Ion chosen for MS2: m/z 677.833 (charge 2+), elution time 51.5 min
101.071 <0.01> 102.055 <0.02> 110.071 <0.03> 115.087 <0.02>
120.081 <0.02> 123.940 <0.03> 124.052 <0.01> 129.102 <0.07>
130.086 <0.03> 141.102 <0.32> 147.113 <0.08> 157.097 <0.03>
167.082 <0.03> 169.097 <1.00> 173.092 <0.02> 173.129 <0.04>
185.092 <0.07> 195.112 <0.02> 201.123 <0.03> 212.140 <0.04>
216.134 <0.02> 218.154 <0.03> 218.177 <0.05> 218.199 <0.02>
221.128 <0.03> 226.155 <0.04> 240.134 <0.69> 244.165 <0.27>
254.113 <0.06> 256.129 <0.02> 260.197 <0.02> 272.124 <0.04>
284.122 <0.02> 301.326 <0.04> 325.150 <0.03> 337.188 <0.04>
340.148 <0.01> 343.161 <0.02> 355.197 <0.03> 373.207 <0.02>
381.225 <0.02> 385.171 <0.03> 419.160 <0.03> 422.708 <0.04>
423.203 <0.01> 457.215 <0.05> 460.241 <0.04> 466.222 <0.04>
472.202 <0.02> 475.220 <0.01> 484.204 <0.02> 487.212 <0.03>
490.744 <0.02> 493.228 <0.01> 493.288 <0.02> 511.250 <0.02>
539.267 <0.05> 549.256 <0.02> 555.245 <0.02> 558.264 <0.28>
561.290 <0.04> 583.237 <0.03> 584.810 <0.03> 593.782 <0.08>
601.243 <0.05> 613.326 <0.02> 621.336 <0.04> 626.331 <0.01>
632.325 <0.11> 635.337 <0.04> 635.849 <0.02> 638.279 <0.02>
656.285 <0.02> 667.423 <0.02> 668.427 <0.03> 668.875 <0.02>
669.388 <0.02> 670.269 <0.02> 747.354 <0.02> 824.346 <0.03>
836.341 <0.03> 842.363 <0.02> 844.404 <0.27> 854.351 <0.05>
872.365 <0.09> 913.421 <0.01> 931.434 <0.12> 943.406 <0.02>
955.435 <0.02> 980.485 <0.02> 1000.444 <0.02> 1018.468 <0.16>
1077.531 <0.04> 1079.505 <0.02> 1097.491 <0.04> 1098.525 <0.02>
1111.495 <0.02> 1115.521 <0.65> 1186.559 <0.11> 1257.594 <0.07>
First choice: PAAPSSPDATSEPK
Estimated confidence: high
Other possibilities: none close
PTMs: none
Formula: C57H91N15O23
Explained intensity: 79%
Bond coverage: 13 of 13
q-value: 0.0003
Protein: Cell cycle exit and neuronal differentiation protein 1 (Cend1, Q9JKC6)
Organism: Mus musculus
Peaks accounted for:
102.055  E immonium
129.102  y1-18
130.086  y1-17
141.102  a2
147.113  y1
157.097  int. PS-28
167.082  int. PS-18
169.097  b2
173.092  int. AT
185.092  int. PS
212.140  a3
226.155  y2-18
240.134  b3
244.165  y2
254.113  int. PSS-18
256.129  int. APS
272.124  int. PSS
284.122  int. PDA
337.188  b4
343.161  int. APSS
355.197  y3-18
373.207  y3
385.171  int. PDAT
422.708  y8^2+
457.215  y9-18^2+
460.241  y4
466.222  y9^2+
472.202  int. PDATS
484.204  int. PSSPD
511.250  b6
549.256  y11-18^2+
555.245  int. PSSPDA
558.264  y11^2+
561.290  y5
593.782  y12^2+
601.243  int. PDATSE
632.325  y6
747.354  y7
844.404  y8
913.421  y9-18
931.434  y9
1018.468  y10
1111.495  b12
1115.521  y11
1186.559  y12
1257.594  y13

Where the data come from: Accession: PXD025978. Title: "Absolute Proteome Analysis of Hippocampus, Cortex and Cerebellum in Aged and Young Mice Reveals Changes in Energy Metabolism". Species: Mus musculus. The sample was digested using trypsin. Acquisition: HCD on Q Exactive HF.